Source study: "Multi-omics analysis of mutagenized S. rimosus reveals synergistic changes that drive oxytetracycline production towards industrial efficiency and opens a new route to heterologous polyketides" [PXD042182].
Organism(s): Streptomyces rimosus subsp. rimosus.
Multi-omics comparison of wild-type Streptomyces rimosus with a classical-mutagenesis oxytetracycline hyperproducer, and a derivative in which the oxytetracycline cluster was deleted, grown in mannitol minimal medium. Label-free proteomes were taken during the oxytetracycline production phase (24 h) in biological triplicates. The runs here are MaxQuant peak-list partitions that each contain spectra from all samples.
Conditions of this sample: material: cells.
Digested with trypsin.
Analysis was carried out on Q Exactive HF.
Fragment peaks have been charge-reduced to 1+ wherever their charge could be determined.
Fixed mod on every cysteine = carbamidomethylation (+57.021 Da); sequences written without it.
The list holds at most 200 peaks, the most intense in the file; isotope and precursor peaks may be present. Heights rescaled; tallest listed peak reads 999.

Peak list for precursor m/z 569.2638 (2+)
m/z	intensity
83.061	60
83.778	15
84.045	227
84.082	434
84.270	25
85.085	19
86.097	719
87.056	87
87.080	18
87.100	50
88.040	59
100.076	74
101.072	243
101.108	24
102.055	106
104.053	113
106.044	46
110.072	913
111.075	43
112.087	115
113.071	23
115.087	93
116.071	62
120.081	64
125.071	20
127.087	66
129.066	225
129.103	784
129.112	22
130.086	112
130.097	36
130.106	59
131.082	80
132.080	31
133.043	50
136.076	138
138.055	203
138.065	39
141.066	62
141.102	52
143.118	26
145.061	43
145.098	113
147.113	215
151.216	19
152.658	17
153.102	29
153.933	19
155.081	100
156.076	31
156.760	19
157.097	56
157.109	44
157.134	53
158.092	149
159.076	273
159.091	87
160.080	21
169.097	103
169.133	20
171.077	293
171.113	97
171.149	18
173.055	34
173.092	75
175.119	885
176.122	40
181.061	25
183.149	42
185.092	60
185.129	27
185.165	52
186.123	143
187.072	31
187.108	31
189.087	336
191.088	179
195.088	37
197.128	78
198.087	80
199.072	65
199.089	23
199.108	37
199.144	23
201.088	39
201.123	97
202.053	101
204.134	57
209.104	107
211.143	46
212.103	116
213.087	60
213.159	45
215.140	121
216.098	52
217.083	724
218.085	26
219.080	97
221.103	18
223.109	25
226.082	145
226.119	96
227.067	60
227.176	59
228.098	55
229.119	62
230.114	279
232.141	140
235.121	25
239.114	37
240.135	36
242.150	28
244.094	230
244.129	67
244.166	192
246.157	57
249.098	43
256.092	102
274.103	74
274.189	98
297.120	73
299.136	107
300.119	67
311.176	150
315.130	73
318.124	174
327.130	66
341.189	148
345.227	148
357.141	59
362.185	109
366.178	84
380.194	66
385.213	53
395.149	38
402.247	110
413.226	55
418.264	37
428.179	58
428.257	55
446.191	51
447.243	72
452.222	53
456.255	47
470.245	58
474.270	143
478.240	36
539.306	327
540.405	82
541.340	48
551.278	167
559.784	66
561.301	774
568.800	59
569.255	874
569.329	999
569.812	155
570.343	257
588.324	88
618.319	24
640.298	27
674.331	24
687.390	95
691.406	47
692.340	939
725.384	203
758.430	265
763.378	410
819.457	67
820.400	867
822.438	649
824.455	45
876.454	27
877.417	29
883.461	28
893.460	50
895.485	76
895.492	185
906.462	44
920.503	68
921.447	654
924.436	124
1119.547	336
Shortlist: {"TDTGAMSEAVR": "99%"}
Chemical formula: C44H76N14O19S
Calculated mass: 1136.5132 Da
Taxon: Streptomyces rimosus
Measured neutral mass: 1136.513 Da
Order not shown by the fragments: T1-D2
Marked peaks: 84.045 imm E-H2O | 88.040 imm D | 102.055 imm E | 104.053 imm M | 112.087 imm R-NH3 | 129.112 imm R | 157.109 y1-H2O | 158.092 y1-NH3 | 175.119 y1 | 176.122 y1 13C | 189.087 a2 | 199.072 b2-H2O | 212.103 TGA-H2O internal | 217.083 b2 | 218.085 b2 13C | 230.114 TGA internal | 256.092 DTG-H2O internal | 274.103 DTG internal | 274.189 y2 | 300.119 b3-H2O | 345.227 y3 | 357.141 b4-H2O | 428.179 b5-H2O | 446.191 b5 | 452.222 y9-H2O^2 | 456.255 y4-H2O | 474.270 y4 | 561.301 y5 | 674.331 y6-H2O | 692.340 y6 | 763.378 y7 | 820.400 y8 | 921.447 y9